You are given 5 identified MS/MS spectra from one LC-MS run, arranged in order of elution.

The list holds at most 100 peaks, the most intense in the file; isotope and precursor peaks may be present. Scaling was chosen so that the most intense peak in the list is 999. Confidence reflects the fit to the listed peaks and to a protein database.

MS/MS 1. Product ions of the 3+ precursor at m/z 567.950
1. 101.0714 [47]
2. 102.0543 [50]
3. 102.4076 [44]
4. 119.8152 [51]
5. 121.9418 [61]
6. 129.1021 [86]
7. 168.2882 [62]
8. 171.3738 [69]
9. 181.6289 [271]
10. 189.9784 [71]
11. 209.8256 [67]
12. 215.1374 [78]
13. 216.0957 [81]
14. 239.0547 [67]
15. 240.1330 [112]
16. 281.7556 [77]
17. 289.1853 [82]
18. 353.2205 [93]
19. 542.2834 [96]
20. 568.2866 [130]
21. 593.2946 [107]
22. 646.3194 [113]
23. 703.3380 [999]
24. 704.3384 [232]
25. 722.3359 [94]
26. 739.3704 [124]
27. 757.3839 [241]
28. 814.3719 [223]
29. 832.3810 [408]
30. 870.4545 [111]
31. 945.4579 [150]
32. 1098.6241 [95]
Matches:
1. EKGNLSQLEGGGENAAK: 0.90
Elemental formula: C69H116N22O28 | Calculated monoisotopic mass: 1700.8329 Da | Intensity explained: 69%
Interpreted peaks: imm. Q (101.0714), a(1) (102.0543), y(1)-H2O (129.1021), int. SQ (216.0957), b(2)-H2O (240.1330), y(3) (289.1853), b(5) (542.2834), y(7) (646.3194), y(8) (703.3380), y(8) 13C (704.3384), b(7)-H2O (739.3704), b(7) (757.3839), y(9)-H2O (814.3719), y(9) (832.3810), b(8) (870.4545), y(10) (945.4579)

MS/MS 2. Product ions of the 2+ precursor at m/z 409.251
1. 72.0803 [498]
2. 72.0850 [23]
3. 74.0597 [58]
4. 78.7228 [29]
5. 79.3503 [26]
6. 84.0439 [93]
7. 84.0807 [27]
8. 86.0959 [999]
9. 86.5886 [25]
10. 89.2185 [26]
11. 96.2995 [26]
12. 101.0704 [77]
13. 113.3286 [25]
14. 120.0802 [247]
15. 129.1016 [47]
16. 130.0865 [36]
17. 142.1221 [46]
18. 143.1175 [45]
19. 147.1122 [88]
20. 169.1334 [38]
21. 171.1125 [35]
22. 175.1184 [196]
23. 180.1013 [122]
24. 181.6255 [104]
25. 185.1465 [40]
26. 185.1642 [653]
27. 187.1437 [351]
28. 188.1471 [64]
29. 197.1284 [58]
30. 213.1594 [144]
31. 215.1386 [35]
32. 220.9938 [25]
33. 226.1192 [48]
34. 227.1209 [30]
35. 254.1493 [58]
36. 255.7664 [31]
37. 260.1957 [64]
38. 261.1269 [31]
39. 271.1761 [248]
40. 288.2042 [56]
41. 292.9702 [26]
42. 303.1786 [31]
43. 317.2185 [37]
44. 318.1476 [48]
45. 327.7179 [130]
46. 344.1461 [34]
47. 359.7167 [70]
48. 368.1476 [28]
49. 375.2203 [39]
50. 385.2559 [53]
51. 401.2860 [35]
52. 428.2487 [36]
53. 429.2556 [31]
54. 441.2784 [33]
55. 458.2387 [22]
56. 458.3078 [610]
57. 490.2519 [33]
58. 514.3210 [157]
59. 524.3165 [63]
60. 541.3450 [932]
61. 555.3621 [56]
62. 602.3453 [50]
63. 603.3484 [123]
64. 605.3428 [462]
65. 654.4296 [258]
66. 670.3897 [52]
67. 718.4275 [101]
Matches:
1. VLM[Oxidation]GLLR: 0.99
Elemental formula: C36H68N10O9S | Calculated monoisotopic mass: 816.4891 Da | Intensity explained: 67%
Interpreted peaks: imm. V (72.0803), imm. L/I (86.0959), int. GL-CO (143.1175), int. GL (171.1125), y(1) (175.1184), a(2) (185.1642), b(2) (213.1594), int. LM[Oxidation] (261.1269), y(2)-NH3 (271.1761), y(2) (288.2042), y(5)++ (303.1786), int. LM[Oxidation]G (318.1476), y(6)-CH4SO++ (327.7179), y(6)++ (359.7167), y(3) (401.2860), y(4)-NH3 (441.2784), y(4) (458.3078), y(5)-CH4SO (541.3450), y(5) (605.3428), y(6)-CH4SO (654.4296), y(6) (718.4275)

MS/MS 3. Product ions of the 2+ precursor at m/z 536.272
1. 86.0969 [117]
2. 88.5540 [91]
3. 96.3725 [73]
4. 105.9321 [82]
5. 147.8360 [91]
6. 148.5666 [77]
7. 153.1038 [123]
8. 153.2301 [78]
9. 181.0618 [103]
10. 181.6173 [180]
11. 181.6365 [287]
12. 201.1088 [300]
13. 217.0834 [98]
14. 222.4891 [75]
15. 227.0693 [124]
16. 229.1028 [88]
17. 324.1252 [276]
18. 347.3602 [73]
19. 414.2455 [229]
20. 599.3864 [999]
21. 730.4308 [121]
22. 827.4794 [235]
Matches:
1. EDPMPILEK: 0.90
Elemental formula: C47H78N10O16S | Calculated monoisotopic mass: 1070.5318 Da | Intensity explained: 58%
Interpreted peaks: imm. L/I (86.0969), a(2) (217.0834), b(2)-H2O (227.0693), int. PM (229.1028), b(3)-H2O (324.1252), y(7)++ (414.2455), y(5) (599.3864), y(6) (730.4308), y(7) (827.4794)

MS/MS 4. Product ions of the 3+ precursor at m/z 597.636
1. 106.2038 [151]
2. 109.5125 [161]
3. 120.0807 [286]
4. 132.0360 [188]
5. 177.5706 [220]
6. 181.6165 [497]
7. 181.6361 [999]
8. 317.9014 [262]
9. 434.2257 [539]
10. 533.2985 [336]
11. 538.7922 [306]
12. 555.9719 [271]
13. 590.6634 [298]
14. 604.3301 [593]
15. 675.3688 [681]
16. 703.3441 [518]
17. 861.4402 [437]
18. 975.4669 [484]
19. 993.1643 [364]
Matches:
1. QIAFENLNDAAAVASEK: 0.90
Elemental formula: C77H123N21O28 | Calculated monoisotopic mass: 1789.8846 Da | Intensity explained: 51%
Interpreted peaks: imm. F (120.0807), y(4) (434.2257), y(5) (533.2985), y(6) (604.3301), y(7) (675.3688), b(6) (703.3441), y(9) (861.4402), y(10) (975.4669)

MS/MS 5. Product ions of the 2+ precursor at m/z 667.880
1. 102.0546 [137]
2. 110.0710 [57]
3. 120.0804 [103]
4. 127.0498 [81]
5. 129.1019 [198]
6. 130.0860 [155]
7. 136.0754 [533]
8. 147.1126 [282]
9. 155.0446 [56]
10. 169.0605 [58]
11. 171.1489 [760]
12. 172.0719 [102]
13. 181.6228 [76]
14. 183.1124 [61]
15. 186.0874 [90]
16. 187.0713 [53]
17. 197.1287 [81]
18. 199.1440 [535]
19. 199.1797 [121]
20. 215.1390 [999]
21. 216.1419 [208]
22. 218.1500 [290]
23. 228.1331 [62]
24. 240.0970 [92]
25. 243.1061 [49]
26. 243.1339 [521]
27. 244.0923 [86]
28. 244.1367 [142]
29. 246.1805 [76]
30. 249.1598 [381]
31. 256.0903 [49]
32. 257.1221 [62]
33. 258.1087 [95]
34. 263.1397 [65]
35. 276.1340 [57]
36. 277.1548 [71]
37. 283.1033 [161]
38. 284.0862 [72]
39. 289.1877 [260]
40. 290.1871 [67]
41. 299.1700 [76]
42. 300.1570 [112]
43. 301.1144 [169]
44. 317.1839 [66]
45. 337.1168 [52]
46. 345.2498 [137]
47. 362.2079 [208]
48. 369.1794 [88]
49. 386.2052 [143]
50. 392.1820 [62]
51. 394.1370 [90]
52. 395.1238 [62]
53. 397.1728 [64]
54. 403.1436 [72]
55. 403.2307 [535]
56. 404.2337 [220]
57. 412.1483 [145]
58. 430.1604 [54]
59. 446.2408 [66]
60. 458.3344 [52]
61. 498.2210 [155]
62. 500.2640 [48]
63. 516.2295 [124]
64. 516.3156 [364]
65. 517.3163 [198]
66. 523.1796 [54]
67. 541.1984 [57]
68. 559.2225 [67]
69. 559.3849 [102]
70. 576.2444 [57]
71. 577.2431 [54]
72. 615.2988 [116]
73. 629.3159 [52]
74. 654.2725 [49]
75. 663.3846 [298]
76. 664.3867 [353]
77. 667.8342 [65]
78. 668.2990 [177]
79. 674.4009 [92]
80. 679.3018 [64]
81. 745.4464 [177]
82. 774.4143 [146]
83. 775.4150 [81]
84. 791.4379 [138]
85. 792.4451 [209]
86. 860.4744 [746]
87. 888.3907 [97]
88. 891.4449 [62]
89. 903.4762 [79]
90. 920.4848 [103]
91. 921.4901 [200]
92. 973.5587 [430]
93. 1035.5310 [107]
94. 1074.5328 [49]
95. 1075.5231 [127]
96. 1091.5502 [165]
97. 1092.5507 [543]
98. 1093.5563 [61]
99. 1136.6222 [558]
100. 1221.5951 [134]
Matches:
1. VVYLDADTIVVK: 0.99
Elemental formula: C62H103N13O19 | Calculated monoisotopic mass: 1333.7493 Da | Intensity explained: 31%
Interpreted peaks: y(1)-H2O (129.1019), y(1)-NH3 (130.0860), imm. Y (136.0754), y(1) (147.1126), a(2) (171.1489), b(2) (199.1440), y(2) (246.1805), int. LDA (300.1570), y(3) (345.2498), b(3) (362.2079), int. YLD (392.1820), int. DADT (403.1436), y(4) (458.3344), y(5) (559.3849), y(7) (745.4464), y(8) (860.4744), y(9) (973.5587), y(10) (1136.6222)

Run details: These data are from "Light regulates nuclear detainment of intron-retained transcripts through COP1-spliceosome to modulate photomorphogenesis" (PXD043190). Organism(s): Arabidopsis thaliana. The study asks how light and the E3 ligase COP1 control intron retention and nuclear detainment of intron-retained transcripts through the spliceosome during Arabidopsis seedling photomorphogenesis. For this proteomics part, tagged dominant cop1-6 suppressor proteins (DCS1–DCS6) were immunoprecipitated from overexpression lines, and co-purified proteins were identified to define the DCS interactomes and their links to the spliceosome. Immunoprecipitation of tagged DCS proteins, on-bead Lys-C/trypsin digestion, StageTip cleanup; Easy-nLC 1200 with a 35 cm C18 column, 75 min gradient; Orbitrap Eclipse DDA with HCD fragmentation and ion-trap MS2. Sample conditions: genotype: DCS2 overexpression (YFP tag); treatment: immunoprecipitation bait DCS2 (YFP tag). Proteins were digested with trypsin. Precursor fragmentation: HCD.